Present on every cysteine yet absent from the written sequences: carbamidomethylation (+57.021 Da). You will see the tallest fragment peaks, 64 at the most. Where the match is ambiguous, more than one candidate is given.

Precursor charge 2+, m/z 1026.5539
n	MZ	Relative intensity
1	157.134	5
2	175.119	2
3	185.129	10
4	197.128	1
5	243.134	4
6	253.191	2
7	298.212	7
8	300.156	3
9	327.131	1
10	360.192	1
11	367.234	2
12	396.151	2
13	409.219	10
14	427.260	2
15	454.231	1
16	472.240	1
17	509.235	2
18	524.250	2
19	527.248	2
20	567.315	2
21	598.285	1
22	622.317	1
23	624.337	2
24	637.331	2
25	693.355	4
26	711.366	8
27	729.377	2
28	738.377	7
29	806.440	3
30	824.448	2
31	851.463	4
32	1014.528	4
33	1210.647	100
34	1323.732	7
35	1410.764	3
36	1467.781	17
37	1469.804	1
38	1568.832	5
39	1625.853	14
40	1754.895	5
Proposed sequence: ALLEGTGSIPVYITLDAYR
Assignment confidence: 0.99
Modifications: none
Elemental formula: C94H150N22O29
Precursor mass error: -0.3 ppm
Bond coverage: 15 of 18
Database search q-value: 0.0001
Protein: Putative polyketide cyclase/dehydrase (NVIE_027600, A0A060HUD3)
Species: Nitrososphaera viennensis
Order taken from the database: A1-L2, P10-V11, A17-Y18
Interpreted peaks: 157.134: a2 | 175.119: y1 | 185.129: b2 | 197.128: internal-PV | 243.134: internal-LE | 298.212: b3 | 300.156: internal-LEG | 360.192: internal-PVY | 409.219: y3 | 524.250: y4 | 567.315: b6-H2O | 624.337: b7-H2O | 637.331: y5 | 711.366: b8-H2O | 729.377: b8 | 738.377: y6 | 824.448: b9-H2O | 851.463: y7 | 1014.528: y8 | 1210.647: y10 | 1323.732: y11 | 1410.764: y12 | 1467.781: y13 | 1568.832: y14 | 1625.853: y15 | 1754.895: y16

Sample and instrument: The sample comes from Nitrososphaera viennensis EN76. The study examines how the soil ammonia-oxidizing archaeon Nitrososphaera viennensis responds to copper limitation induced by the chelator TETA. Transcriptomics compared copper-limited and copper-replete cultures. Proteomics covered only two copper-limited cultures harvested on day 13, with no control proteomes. Sample conditions: strain: EN76; material: cells; treatment: copper limitation (TETA chelator); time: 13 days; extract: TRIzol protein extract. The digesting enzyme was trypsin. Data were collected on Q Exactive Plus. Peaks come from MaxQuant's processed lists, in which most multiply charged fragments are given as 1+.